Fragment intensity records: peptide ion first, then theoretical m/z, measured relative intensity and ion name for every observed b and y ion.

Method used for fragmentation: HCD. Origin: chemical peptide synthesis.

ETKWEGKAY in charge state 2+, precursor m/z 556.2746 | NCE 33
    182.081|100 "y1"
    231.098|9 "b2"
    253.118|65 "y2"
    359.193|10 "b3"
    381.213|12 "y3"
    430.219|4 "b7(2+)"
    438.235|43 "y4"
    441.229|43 "y7(2+)"
    465.738|25 "b8(2+)"
    491.753|22 "y8(2+)"
    545.272|21 "b4"
    567.277|35 "y5"
    674.314|15 "b5"
    731.336|12 "b6"
    753.357|74 "y6"
    859.431|9 "b7"
    881.452|23 "y7"
    930.468|9 "b8"

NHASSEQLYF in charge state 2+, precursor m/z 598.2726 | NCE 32
    166.086|42 "y1"
    252.109|13 "b2"
    313.630|4 "b6(2+)"
    323.146|15 "b3"
    329.150|32 "y2"
    377.659|9 "b7(2+)"
    410.178|10 "b4"
    434.201|2 "b8(2+)"
    497.210|6 "b5"
    626.253|23 "b6"
    754.311|100 "b7"
    867.396|70 "b8"
    944.436|8 "y8"
    1030.459|7 "b9"

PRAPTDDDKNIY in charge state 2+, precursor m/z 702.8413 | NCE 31
    182.081|10 "y1"
    254.161|12 "b2"
    295.165|7 "y2"
    325.198|6 "b3"
    409.208|2 "y3"
    434.693|3 "b8(2+)"
    498.741|32 "b9(2+)"
    523.299|4 "b5"
    537.303|3 "y4"
    555.762|100 "b10(2+)"
    612.304|55 "b11(2+)"
    638.326|19 "b6"
    652.330|2 "y5"
    753.353|17 "b7"
    767.357|1 "y6"
    868.380|23 "b8"
    996.474|19 "b9"
    1110.517|6 "b10"

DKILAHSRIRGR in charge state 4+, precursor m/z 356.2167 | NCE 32
    175.119|8 "y1"
    232.140|2 "y2"
    244.129|6 "b2"
    251.166|2 "y4(2+)"
    294.511|9 "y7(3+)"
    318.190|23 "y8(3+)"
    329.217|2 "y5(2+)"
    355.884|100 "y9(3+)"
    357.213|4 "b3"
    372.733|6 "y6(2+)"
    388.242|5 "y3"
    393.579|93 "y10(3+)"
    436.277|3 "y11(3+)"
    441.262|12 "y7(2+)"
    476.781|40 "y8(2+)"
    533.323|36 "y9(2+)"

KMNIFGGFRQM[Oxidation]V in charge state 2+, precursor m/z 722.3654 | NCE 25
    118.086|15 "y1"
    260.143|13 "b2"
    265.122|8 "y2"
    374.186|10 "b3"
    487.270|35 "b4"
    590.308|7 "b10(2+)"
    634.338|29 "b5"
    658.318|13 "y11(2+)"
    663.826|48 "b11(2+)"
    691.360|13 "b6"
    696.350|6 "y5"
    753.371|17 "y6"
    810.393|75 "y7"
    957.461|100 "y8"
    1070.545|16 "y9"
    1184.588|33 "y10"
    1315.629|21 "y11"

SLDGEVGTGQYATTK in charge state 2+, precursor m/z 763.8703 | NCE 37
    147.113|20 "y1"
    201.123|63 "b2"
    248.160|25 "y2"
    316.150|29 "b3"
    349.208|49 "y3"
    373.172|13 "b4"
    420.245|47 "y4"
    502.214|12 "b5"
    583.309|47 "y5"
    601.283|2 "b6"
    711.367|7 "y6"
    768.389|35 "y7"
    869.436|23 "y8"
    926.458|100 "y9"
    1025.526|42 "y10"
    1154.569|3 "y11"
    1211.590|11 "y12"
    1326.617|10 "y13"

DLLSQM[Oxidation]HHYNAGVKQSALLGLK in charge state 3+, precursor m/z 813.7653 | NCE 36
    147.113|75 "y1"
    229.118|100 "b2"
    260.197|22 "y2"
    317.218|49 "y3"
    342.202|22 "b3"
    429.234|7 "b4"
    430.302|25 "y4"
    479.308|7 "y9(2+)"
    543.386|11 "y5"
    614.424|7 "y6"
    628.280|11 "b10(2+)"
    649.893|5 "y13(2+)"
    663.798|7 "b11(2+)"
    692.309|18 "b12(2+)"
    701.456|20 "y7"
    731.425|7 "y14(2+)"
    799.954|16 "y15(2+)"
    829.514|22 "y8"
    868.484|11 "y16(2+)"
    957.609|18 "y9"
    978.446|7 "b8"
    1049.547|13 "y19(2+)"
    1113.699|7 "y11"
    1298.779|5 "y13"

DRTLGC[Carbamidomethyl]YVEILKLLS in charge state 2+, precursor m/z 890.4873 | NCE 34
    106.050|6 "y1"
    219.134|12 "y2"
    433.695|15 "b7(2+)"
    460.313|17 "y4"
    483.229|14 "b8(2+)"
    547.750|31 "b9(2+)"
    604.292|8 "b10(2+)"
    703.319|9 "b6"
    781.424|100 "b13(2+)"
    837.966|25 "b14(2+)"
    866.383|17 "b7"
    965.451|19 "b8"
    1094.494|82 "b9"
    1207.578|43 "b10"
    1320.662|57 "b11"
    1448.757|7 "b12"

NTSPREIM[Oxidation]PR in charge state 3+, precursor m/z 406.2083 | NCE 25
    175.119|2 "y1"
    216.098|12 "b2"
    272.172|14 "y2"
    409.221|2 "y6(2+)"
    419.207|8 "y3"
    457.747|78 "y7(2+)"
    501.263|100 "y8(2+)"
    532.291|2 "y4"
    551.787|45 "y9(2+)"

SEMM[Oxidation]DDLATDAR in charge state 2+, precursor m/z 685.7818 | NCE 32
    175.119|11 "y1"
    217.082|83 "b2"
    246.156|100 "y2"
    348.122|22 "b3"
    361.183|16 "y3"
    462.231|33 "y4"
    495.158|6 "b4"
    512.224|12 "y9(2+)"
    533.268|71 "y5"
    577.744|19 "y10(2+)"
    610.185|2 "b5"
    646.352|52 "y6"
    725.212|4 "b6"
    761.379|38 "y7"
    838.296|1 "b7"
    876.406|90 "y8"
    909.333|1 "b8"
    1023.441|33 "y9"
    1154.482|12 "y10"

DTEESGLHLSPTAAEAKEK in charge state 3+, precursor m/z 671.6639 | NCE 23
    147.113|3 "y1"
    217.082|35 "b2"
    346.124|6 "b3"
    472.756|23 "y9(2+)"
    475.167|11 "b4"
    475.287|6 "y4"
    535.243|5 "b10(2+)"
    562.199|5 "b5"
    604.330|4 "y5"
    634.294|6 "b12(2+)"
    641.344|18 "y12(2+)"
    669.812|7 "b13(2+)"
    675.367|12 "y6"
    726.396|27 "y14(2+)"
    746.404|12 "y7"
    769.912|57 "y15(2+)"
    834.434|76 "y16(2+)"
    898.955|100 "y17(2+)"
    944.505|25 "y9"
    1069.480|13 "b10"

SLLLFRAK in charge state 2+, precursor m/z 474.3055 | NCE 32
    147.113|6 "y1"
    201.123|80 "b2"
    218.150|3 "y2"
    261.163|2 "y4(2+)"
    314.207|24 "b3"
    317.705|5 "y5(2+)"
    374.251|37 "y3"
    427.292|1 "b4"
    430.789|6 "y7(2+)"
    521.319|68 "y4"
    634.404|98 "y5"
    730.461|8 "b6"
    747.488|100 "y6"
    801.498|1 "b7"